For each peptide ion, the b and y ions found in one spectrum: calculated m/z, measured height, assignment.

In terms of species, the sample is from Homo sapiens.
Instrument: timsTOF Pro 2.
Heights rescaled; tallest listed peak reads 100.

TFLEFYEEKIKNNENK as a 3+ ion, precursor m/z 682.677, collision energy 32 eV
mz=249.123 int=87 (b2) / mz=362.207 int=52 (b3)
mz=491.250 int=31 (b4) / mz=504.241 int=33 (y4)
mz=558.804 int=42 (y9 2+) / mz=618.284 int=96 (y5)
mz=704.857 int=38 (y11 2+) / mz=746.379 int=46 (y6)
mz=778.391 int=53 (y12 2+) / mz=801.382 int=28 (b6)
mz=842.912 int=61 (y13 2+) / mz=859.463 int=22 (y7)
mz=893.438 int=56 (b14 2+) / mz=899.455 int=100 (y14 2+)
mz=972.989 int=40 (y15 2+) / mz=1116.601 int=37 (y9)
mz=1300.646 int=45 (b10)

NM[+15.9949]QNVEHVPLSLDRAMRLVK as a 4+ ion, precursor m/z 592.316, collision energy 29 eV
mz=262.086 int=19 (b2) / mz=390.144 int=19 (b3)
mz=435.182 int=33 (b7 2+) / mz=437.276 int=30 (y7 2+)
mz=484.716 int=34 (b8 2+) / mz=504.187 int=23 (b4)
mz=594.848 int=19 (y10 2+) / mz=603.255 int=16 (b5)
mz=646.407 int=17 (y5) / mz=651.390 int=26 (y11 2+)
mz=699.916 int=100 (y12 2+) / mz=749.450 int=19 (y13 2+)
mz=817.980 int=23 (y14 2+) / mz=869.357 int=4 (b7)
mz=882.501 int=15 (y15 2+) / mz=968.425 int=19 (b8)
mz=1398.825 int=4 (y12)

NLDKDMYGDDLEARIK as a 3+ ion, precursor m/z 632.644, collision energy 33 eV
mz=228.134 int=35 (b2) / mz=343.161 int=25 (b3)
mz=416.298 int=31 (y3) / mz=422.748 int=58 (y7 2+)
mz=480.261 int=37 (y8 2+) / mz=487.335 int=33 (y4)
mz=508.772 int=34 (y9 2+) / mz=584.235 int=29 (b10 2+)
mz=586.283 int=17 (b5) / mz=590.304 int=100 (y10 2+)
mz=616.378 int=41 (y5) / mz=705.298 int=49 (b12 2+)
mz=713.338 int=38 (y12 2+) / mz=717.324 int=10 (b6)
mz=729.462 int=56 (y6) / mz=740.817 int=48 (b13 2+)
mz=777.385 int=38 (y13 2+) / mz=818.867 int=35 (b14 2+)
mz=834.898 int=51 (y14 2+) / mz=844.489 int=41 (y7)
mz=875.409 int=28 (b15 2+) / mz=880.387 int=36 (b7)
mz=891.441 int=47 (y15 2+) / mz=959.516 int=25 (y8)
mz=1016.537 int=29 (y9) / mz=1052.435 int=22 (b9)
mz=1167.462 int=25 (b10) / mz=1179.600 int=23 (y10)
mz=1280.546 int=29 (b11) / mz=1310.641 int=27 (y11)
mz=1425.668 int=9 (y12)

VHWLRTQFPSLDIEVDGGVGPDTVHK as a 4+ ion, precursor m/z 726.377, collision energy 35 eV
mz=237.135 int=45 (b2) / mz=377.198 int=100 (y7 2+)
mz=455.243 int=60 (y9 2+) / mz=461.256 int=85 (b7 2+)
mz=483.754 int=50 (y10 2+) / mz=484.288 int=56 (y4)
mz=534.791 int=32 (b8 2+) / mz=541.267 int=55 (y11 2+)
mz=590.801 int=55 (y12 2+) / mz=599.315 int=23 (y5)
mz=692.399 int=28 (b5) / mz=696.367 int=85 (y6)
mz=740.888 int=57 (b12 2+) / mz=753.389 int=53 (y7)
mz=797.430 int=47 (b13 2+) / mz=852.457 int=29 (y8)
mz=861.952 int=51 (b14 2+) / mz=909.479 int=39 (y9)
mz=911.486 int=56 (b15 2+) / mz=917.963 int=45 (y18 2+)
mz=966.500 int=34 (y10) / mz=997.510 int=37 (b17 2+)
mz=1026.021 int=29 (b18 2+) / mz=1068.574 int=25 (b8)
mz=1081.527 int=63 (y11) / mz=1260.630 int=32 (b23 2+)
mz=1480.770 int=40 (b12) / mz=1593.854 int=25 (b13)

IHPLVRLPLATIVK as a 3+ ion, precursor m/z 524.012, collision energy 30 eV
mz=123.594 int=2 (y2 2+) / mz=246.181 int=14 (y2)
mz=251.150 int=38 (b2) / mz=359.265 int=20 (y3)
mz=460.313 int=30 (y4) / mz=461.287 int=13 (b4)
mz=463.800 int=20 (b8 2+) / mz=520.342 int=15 (b9 2+)
mz=555.374 int=21 (y10 2+) / mz=555.861 int=2 (b10 2+)
mz=560.355 int=13 (b5) / mz=606.385 int=26 (b11 2+)
mz=660.442 int=100 (y12 2+) / mz=716.457 int=10 (b6)
mz=741.487 int=25 (y7) / mz=1039.677 int=7 (b9)
mz=1211.762 int=16 (b11) / mz=1222.825 int=15 (y11)

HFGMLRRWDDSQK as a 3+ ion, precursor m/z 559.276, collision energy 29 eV
mz=285.135 int=28 (b2) / mz=362.203 int=34 (y3)
mz=371.694 int=33 (b6 2+) / mz=389.672 int=7 (y6 2+)
mz=449.745 int=15 (b7 2+) / mz=477.230 int=45 (y4)
mz=545.773 int=26 (y8 2+) / mz=592.257 int=29 (y5)
mz=600.298 int=20 (b9 2+) / mz=657.812 int=80 (b10 2+)
mz=696.346 int=40 (y11 2+) / mz=701.328 int=24 (b11 2+)
mz=742.382 int=38 (b6) / mz=765.357 int=71 (b12 2+)
mz=769.880 int=100 (y12 2+) / mz=778.337 int=20 (y6)
mz=898.483 int=14 (b7)

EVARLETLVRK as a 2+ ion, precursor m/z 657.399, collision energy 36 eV
mz=303.214 int=36 (y2) / mz=569.341 int=100 (b5)
mz=616.414 int=61 (y5) / mz=698.383 int=55 (b6)
mz=745.457 int=72 (y6) / mz=799.431 int=64 (b7)
mz=858.541 int=53 (y7) / mz=912.515 int=61 (b8)
mz=1011.583 int=66 (b9)

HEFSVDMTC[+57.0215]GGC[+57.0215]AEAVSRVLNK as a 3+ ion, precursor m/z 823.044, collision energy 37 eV
mz=261.156 int=57 (y2) / mz=267.109 int=52 (b2)
mz=408.259 int=68 (y7 2+) / mz=414.177 int=5 (b3)
mz=423.676 int=77 (b7 2+) / mz=443.777 int=74 (y8 2+)
mz=473.308 int=42 (y4) / mz=501.209 int=31 (b4)
mz=508.298 int=22 (y9 2+) / mz=600.278 int=21 (b5)
mz=611.237 int=81 (b11 2+) / mz=652.343 int=66 (y12 2+)
mz=680.854 int=42 (y13 2+) / mz=715.305 int=29 (b6)
mz=811.393 int=58 (y15 2+) / mz=815.510 int=42 (y7)
mz=826.811 int=59 (b15 2+) / mz=846.345 int=29 (b7)
mz=886.547 int=53 (y8) / mz=934.427 int=10 (y17 2+)
mz=947.393 int=44 (b8) / mz=983.961 int=72 (y18 2+)
mz=1015.589 int=10 (y9) / mz=1027.477 int=52 (y19 2+)
mz=1086.627 int=46 (y10) / mz=1101.011 int=100 (y20 2+)
mz=1103.988 int=31 (b20 2+) / mz=1107.423 int=23 (b9)
mz=1165.532 int=48 (y21 2+) / mz=1221.466 int=11 (b11)
mz=1246.657 int=29 (y11) / mz=1381.497 int=36 (b12)
mz=1581.577 int=21 (b14)

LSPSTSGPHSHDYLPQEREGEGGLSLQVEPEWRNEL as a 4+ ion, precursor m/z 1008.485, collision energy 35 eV
mz=472.235 int=71 (y7 2+) / mz=531.289 int=19 (y4)
mz=536.757 int=77 (y8 2+) / mz=573.288 int=23 (b6)
mz=586.291 int=69 (y9 2+) / mz=650.320 int=34 (y10 2+)
mz=683.805 int=64 (b13 2+) / mz=706.862 int=91 (y11 2+)
mz=717.368 int=15 (y5) / mz=740.347 int=62 (b14 2+)
mz=750.378 int=92 (y12 2+) / mz=943.463 int=57 (y7)
mz=1072.506 int=20 (y8) / mz=1171.574 int=27 (y9)
mz=1266.591 int=75 (b24 2+) / mz=1276.622 int=46 (y22 2+)
mz=1480.213 int=14 (b28 2+) / mz=1544.734 int=100 (b29 2+)

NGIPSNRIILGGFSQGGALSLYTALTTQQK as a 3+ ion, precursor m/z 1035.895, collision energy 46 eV
mz=285.156 int=100 (b3) / mz=403.230 int=57 (y3)
mz=504.278 int=56 (y4) / mz=596.844 int=71 (b12 2+)
mz=605.325 int=71 (y5) / mz=670.378 int=57 (b13 2+)
mz=718.409 int=79 (y6) / mz=739.385 int=72 (b7)
mz=789.446 int=64 (y7) / mz=890.494 int=43 (y8)
mz=927.005 int=17 (b19 2+) / mz=965.553 int=37 (b9)
mz=1014.523 int=73 (y20 2+) / mz=1027.063 int=62 (b21 2+)
mz=1053.557 int=41 (y9) / mz=1078.637 int=23 (b10)
mz=1127.608 int=85 (y22 2+) / mz=1135.658 int=50 (b11)
mz=1159.119 int=7 (b23 2+) / mz=1166.642 int=16 (y10)
mz=1253.674 int=65 (y11) / mz=1366.758 int=54 (y12)
mz=1411.264 int=78 (y27 2+) / mz=1551.838 int=34 (y15)

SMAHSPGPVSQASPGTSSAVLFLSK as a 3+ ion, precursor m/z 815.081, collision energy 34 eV
mz=476.221 int=100 (b10 2+) / mz=494.297 int=42 (y4)
mz=540.251 int=34 (b11 2+) / mz=575.769 int=81 (b12 2+)
mz=603.840 int=69 (y12 2+) / mz=619.285 int=78 (b13 2+)
mz=668.282 int=44 (b7) / mz=790.420 int=63 (y16 2+)
mz=864.403 int=20 (b9) / mz=864.519 int=30 (y8)
mz=951.435 int=27 (b10) / mz=951.551 int=34 (y9)
mz=1009.034 int=22 (y21 2+) / mz=1052.599 int=25 (y10)
mz=1079.494 int=41 (b11) / mz=1150.531 int=54 (b12)
mz=1206.673 int=28 (y12) / mz=1237.563 int=44 (b13)
mz=1293.705 int=29 (y13) / mz=1364.742 int=27 (y14)

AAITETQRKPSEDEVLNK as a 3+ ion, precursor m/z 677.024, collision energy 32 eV
mz=261.156 int=61 (y2) / mz=473.308 int=70 (y4)
mz=657.854 int=53 (y11 2+) / mz=772.407 int=68 (y13 2+)
mz=828.415 int=64 (b15 2+) / mz=884.957 int=70 (b16 2+)
mz=887.453 int=69 (y15 2+) / mz=933.452 int=15 (y8)
mz=941.979 int=100 (b17 2+) / mz=1030.505 int=64 (y9)
mz=1158.600 int=37 (y10)